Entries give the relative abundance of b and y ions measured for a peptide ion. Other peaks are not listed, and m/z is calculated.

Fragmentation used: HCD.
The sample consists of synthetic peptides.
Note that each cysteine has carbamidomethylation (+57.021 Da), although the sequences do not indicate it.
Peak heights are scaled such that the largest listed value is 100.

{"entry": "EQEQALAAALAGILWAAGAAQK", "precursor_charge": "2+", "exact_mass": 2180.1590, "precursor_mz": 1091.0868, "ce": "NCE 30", "masses": [147.113, 258.108, 275.171, 346.208, 387.151, 417.246, 474.267, 515.210, 545.304, 586.247, 616.341, 699.331, 770.368, 802.421, 841.405, 912.442, 915.505, 1025.526, 1028.589, 1085.610, 1096.563, 1156.647, 1269.731, 1340.769, 1411.806, 1482.843, 1595.927], "heights": [3, 57, 12, 25, 5, 18, 64, 10, 71, 30, 79, 16, 32, 75, 26, 39, 52, 22, 19, 100, 6, 74, 40, 56, 59, 44, 15], "ion": ["y(1)", "b(2)", "y(2)", "y(3)", "b(3)", "y(4)", "y(5)", "b(4)", "y(6)", "b(5)", "y(7)", "b(6)", "b(7)", "y(8)", "b(8)", "b(9)", "y(9)", "b(10)", "y(10)", "y(11)", "b(11)", "y(12)", "y(13)", "y(14)", "y(15)", "y(16)", "y(17)"]}

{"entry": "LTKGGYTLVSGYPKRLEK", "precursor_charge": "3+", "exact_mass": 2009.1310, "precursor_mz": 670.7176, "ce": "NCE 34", "masses": [147.113, 215.139, 276.155, 361.198, 385.748, 389.239, 400.255, 417.740, 467.274, 467.279, 495.790, 539.301, 539.306, 545.341, 588.840, 620.340, 645.382, 673.436, 695.906, 721.388, 770.488, 777.438, 805.949, 834.459, 834.472, 898.507, 933.540, 933.552, 949.031, 990.573, 1077.594, 1077.605, 1176.674, 1289.758, 1390.805], "heights": [18, 21, 2, 3, 23, 3, 3, 2, 3, 3, 5, 18, 18, 9, 11, 22, 6, 7, 12, 20, 82, 4, 11, 95, 95, 35, 14, 14, 12, 38, 100, 100, 38, 10, 5], "ion": ["y(1)", "b(2)", "y(2)", "b(7)++", "y(6)++", "y(3)", "b(4)", "b(8)++", "b(9)++", "y(7)++", "y(8)++", "b(11)++", "y(9)++", "y(4)", "y(10)++", "b(6)", "y(11)++", "y(5)", "y(12)++", "b(7)", "y(6)", "y(13)++", "y(14)++", "y(15)++", "b(8)", "y(16)++", "b(9)", "y(7)", "y(17)++", "y(8)", "b(11)", "y(9)", "y(10)", "y(11)", "y(12)"]}

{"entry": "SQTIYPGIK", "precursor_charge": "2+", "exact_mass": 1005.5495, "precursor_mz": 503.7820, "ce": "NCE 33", "masses": [147.113, 216.098, 260.197, 317.146, 317.218, 345.713, 414.271, 577.334, 690.419, 791.466], "heights": [27, 81, 6, 15, 6, 3, 100, 58, 30, 98], "ion": ["y(1)", "b(2)", "y(2)", "b(3)", "y(3)", "y(6)++", "y(4)", "y(5)", "y(6)", "y(7)"]}

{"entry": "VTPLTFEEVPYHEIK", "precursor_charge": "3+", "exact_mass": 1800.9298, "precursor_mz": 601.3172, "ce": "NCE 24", "masses": [147.113, 201.123, 260.197, 263.653, 298.176, 345.184, 389.239, 393.711, 411.260, 443.245, 507.766, 512.308, 526.298, 572.288, 645.822, 659.376, 689.362, 696.346, 752.888, 786.414, 788.419, 801.414, 851.938, 885.483, 917.461, 1014.525, 1016.530, 1143.568, 1290.636, 1391.684], "heights": [3, 68, 7, 1, 1, 1, 2, 26, 1, 8, 1, 1, 2, 2, 4, 1, 2, 17, 5, 24, 2, 100, 4, 2, 1, 2, 1, 2, 2, 2], "ion": ["y(1)", "b(2)", "y(2)", "y(4)++", "b(3)", "y(5)++", "y(3)", "y(6)++", "b(4)", "y(7)++", "y(8)++", "b(5)", "y(4)", "y(9)++", "y(10)++", "b(6)", "y(5)", "y(11)++", "y(12)++", "y(6)", "b(7)", "y(13)++", "y(14)++", "y(7)", "b(8)", "y(8)", "b(9)", "y(9)", "y(10)", "y(11)"]}

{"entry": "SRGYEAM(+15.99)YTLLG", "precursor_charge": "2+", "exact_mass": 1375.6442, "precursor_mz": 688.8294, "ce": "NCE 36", "masses": [189.123, 244.140, 302.207, 332.656, 406.174, 464.225, 487.705, 538.229, 593.268, 594.771, 664.305, 811.340, 974.404, 1075.451, 1188.535], "heights": [38, 3, 2, 12, 30, 8, 3, 20, 33, 2, 78, 100, 21, 40, 31], "ion": ["y(2)", "b(2)", "y(3)", "b(6)++", "b(7)++", "b(4)", "b(8)++", "b(9)++", "b(5)", "b(10)++", "b(6)", "b(7)", "b(8)", "b(9)", "b(10)"]}

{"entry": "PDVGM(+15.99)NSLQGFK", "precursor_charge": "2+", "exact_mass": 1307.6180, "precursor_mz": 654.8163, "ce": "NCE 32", "masses": [147.113, 213.087, 294.181, 312.155, 351.203, 369.177, 479.261, 499.242, 516.212, 548.776, 592.345, 606.290, 679.377, 793.420, 940.456, 997.477, 1015.451, 1096.546, 1211.573], "heights": [32, 100, 9, 25, 28, 7, 15, 3, 4, 7, 8, 3, 9, 17, 6, 30, 5, 13, 16], "ion": ["y(1)", "b(2)", "y(2)", "b(3)", "y(3)", "b(4)", "y(4)", "y(9)++", "b(5)", "y(10)++", "y(5)", "y(11)++", "y(6)", "y(7)", "y(8)", "y(9)", "b(10)", "y(10)", "y(11)"]}

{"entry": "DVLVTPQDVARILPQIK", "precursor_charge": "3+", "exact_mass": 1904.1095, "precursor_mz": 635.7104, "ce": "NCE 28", "masses": [147.113, 215.103, 260.197, 328.187, 427.255, 485.308, 528.303, 640.888, 689.414, 739.938, 789.472, 846.014], "heights": [5, 40, 3, 39, 10, 10, 9, 4, 57, 100, 69, 46], "ion": ["y(1)", "b(2)", "y(2)", "b(3)", "b(4)", "y(4)", "b(5)", "y(11)++", "y(12)++", "y(13)++", "y(14)++", "y(15)++"]}

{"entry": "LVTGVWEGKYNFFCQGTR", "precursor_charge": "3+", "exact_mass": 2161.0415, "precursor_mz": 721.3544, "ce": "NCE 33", "masses": [175.119, 213.160, 276.167, 311.142, 314.207, 333.188, 371.229, 384.677, 461.247, 621.277, 660.811, 689.322, 753.843, 768.346, 846.883, 896.417, 915.414, 924.928, 975.452, 1024.986, 1029.457, 1192.520, 1320.615, 1377.637, 1506.679], "heights": [36, 88, 5, 6, 6, 26, 31, 4, 30, 66, 7, 53, 26, 92, 90, 19, 54, 31, 78, 6, 72, 100, 13, 41, 14], "ion": ["y(1)", "b(2)", "y(2)", "y(5)++", "b(3)", "y(3)", "b(4)", "y(6)++", "y(4)", "y(5)", "y(10)++", "y(11)++", "y(12)++", "y(6)", "y(13)++", "y(14)++", "y(7)", "y(15)++", "y(16)++", "y(17)++", "y(8)", "y(9)", "y(10)", "y(11)", "y(12)"]}